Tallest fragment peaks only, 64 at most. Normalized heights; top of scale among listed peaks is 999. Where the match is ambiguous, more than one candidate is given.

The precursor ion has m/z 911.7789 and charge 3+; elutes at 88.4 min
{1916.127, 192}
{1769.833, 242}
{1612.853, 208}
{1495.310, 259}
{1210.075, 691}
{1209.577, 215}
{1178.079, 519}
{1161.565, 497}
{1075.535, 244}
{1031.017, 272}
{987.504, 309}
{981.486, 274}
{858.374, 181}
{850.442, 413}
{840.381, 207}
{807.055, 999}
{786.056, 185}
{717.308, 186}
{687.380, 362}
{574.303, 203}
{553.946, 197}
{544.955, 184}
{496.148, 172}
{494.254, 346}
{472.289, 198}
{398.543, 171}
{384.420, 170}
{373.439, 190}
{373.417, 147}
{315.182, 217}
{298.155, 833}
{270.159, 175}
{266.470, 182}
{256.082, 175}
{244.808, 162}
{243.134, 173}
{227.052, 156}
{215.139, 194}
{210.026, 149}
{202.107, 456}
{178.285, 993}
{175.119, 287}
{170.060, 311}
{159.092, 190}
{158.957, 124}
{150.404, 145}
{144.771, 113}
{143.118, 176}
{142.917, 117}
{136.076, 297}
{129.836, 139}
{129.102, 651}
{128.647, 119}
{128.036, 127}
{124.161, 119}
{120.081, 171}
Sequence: WKPM[Oxidation]DVEDSLELLSSHYTNPTVR
How sure: probable
Formula: C120H185N31O40S; Error: +1.2 ppm; Bonds covered: 7 of 22; Neutral mass: 2732.315 Da
Assignments: immonium Y = 136.08 | immonium W = 159.09 | y_1 = 175.12 | b_2-NH3 = 298.16 | b_2 = 315.18 | y_4 = 472.29 | y_8^2 = 494.25 | y_6 = 687.38 | y_21^3 = 807.06 | y_7 = 850.44 | y_8 = 987.50 | y_10 = 1161.57 | y_21-CH4SO^2 = 1178.08 | y_21^2 = 1210.08

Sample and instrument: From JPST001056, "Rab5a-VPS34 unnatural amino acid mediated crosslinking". The origin of the sample is Homo sapiens. The study maps where GTP-bound Rab5a binds the human VPS34 lipid kinase complex II, using a Rab5a mutant carrying the crosslinking unnatural amino acid BrCO6K at position 84. Purified VPS34 alone or complex II was incubated with Rab5a-GTP-BrCO6K. The crosslinked gel band near 126 kDa from each reaction was analysed by LC-MS/MS to identify crosslinked residues. Sample details: material: SDS-PAGE gel band of crosslinked product (~126 kDa); treatment: crosslinking with Rab5a(Q79L)-GTP carrying BrCO6K at position 84; crosslinking partner: VPS34 complex II. Protein digestion was performed with trypsin. Source instrument: Orbitrap Fusion Lumos.